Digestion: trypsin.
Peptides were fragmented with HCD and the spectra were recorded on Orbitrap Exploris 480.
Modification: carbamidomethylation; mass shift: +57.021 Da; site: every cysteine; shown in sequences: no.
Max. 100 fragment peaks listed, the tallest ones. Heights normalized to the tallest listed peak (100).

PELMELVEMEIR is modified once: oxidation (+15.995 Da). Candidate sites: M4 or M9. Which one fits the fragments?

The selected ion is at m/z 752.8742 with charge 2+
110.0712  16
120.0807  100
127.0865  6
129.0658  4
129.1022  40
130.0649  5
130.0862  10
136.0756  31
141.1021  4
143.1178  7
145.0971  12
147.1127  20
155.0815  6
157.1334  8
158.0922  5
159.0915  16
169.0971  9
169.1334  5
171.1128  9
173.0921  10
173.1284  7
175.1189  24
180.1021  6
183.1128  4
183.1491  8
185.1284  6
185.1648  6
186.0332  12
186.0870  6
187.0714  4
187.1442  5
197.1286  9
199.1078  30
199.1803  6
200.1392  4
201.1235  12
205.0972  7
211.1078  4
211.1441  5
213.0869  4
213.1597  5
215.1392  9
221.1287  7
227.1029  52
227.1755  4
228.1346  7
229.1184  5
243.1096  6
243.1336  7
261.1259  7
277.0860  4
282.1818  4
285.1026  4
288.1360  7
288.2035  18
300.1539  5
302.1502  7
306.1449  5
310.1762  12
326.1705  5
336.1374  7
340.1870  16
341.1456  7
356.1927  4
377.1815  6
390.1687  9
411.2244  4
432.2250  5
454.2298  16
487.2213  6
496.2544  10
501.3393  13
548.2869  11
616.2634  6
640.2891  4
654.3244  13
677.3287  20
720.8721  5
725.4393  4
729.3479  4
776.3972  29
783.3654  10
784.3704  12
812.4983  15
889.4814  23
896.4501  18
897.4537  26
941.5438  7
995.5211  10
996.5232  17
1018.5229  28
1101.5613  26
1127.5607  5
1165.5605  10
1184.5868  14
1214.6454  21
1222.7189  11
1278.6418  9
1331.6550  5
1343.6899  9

A fit to y6 at 776.3972, y7 at 889.4814 and y8 at 1018.5229 is obtained with M4 and not with M9. Assigned site M4: PELM[Oxidation]ELVEMEIR.

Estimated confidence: confident, 99%
Identified fragments: 158.0922 is y1-NH3 | 175.1189 is y1 | 199.1078 is a2 | 227.1029 is b2 | 288.2035 is y2 | 340.1870 is b3 | 390.1687 is int. ELM[Oxidation] | 487.2213 is b4 | 548.2869 is y4 | 616.2634 is b5 | 677.3287 is y5 | 720.8721 is p-CH4SO++ | 729.3479 is b6 | 776.3972 is y6 | 889.4814 is y7 | 1018.5229 is y8 | 1101.5613 is y9-CH4SO | 1165.5605 is y9 | 1214.6454 is y10-CH4SO | 1278.6418 is y10 | 1343.6899 is y11-CH4SO